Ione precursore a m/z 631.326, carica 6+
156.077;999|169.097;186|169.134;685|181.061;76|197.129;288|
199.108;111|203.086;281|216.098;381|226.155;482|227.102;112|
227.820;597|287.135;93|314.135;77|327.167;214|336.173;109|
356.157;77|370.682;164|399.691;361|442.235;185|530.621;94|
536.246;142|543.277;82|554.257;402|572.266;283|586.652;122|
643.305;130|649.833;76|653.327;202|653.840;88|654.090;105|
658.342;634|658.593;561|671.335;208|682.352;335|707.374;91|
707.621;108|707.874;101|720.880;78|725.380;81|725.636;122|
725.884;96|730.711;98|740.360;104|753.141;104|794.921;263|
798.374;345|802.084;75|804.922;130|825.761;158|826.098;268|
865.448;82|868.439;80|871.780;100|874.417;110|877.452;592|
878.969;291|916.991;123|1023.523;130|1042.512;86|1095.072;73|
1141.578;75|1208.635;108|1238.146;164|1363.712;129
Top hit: QGTSPTVSQAPVPESKTETTPAPKPATAPKPSGDSAKH, probability 90%
Modified residues: none | Calculated monoisotopic mass: 3781.9123 Da | Matched intensity: 39% | Measured neutral mass: 3781.912 Da
Explained peaks: 156.077 = y1 | 287.135 = b3 | 314.135 = PES internal | 356.157 = b4-H2O | 399.691 = y8++ | 442.235 = y4 | 543.277 = PESKT internal | 554.257 = b6-H2O | 572.266 = b6 | 653.327 = b7-H2O | 671.335 = b7 | 682.352 = y14++ | 740.360 = b8-H2O | 794.921 = y16++ | 798.374 = y8 | 802.084 = y24+++ | 877.452 = y26+++ | 878.969 = y18++ | 1023.523 = y10 | 1095.072 = y22++

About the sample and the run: Colonies lysed in urea or SDS loading buffer with heat, short SDS-PAGE stacking into one band, in-gel trypsin digestion, desalting; nanoLC C18 20-min gradient, Orbitrap Exploris 240 positive mode DDA. Experimental condition: material: bacterial colonies isolated from retail chicken meat; medium: selective agar, microaerobic, 37 °C; extract: whole-cell lysate, in-gel trypsin digest. The sample was digested using trypsin. Data were collected on Orbitrap Exploris 240.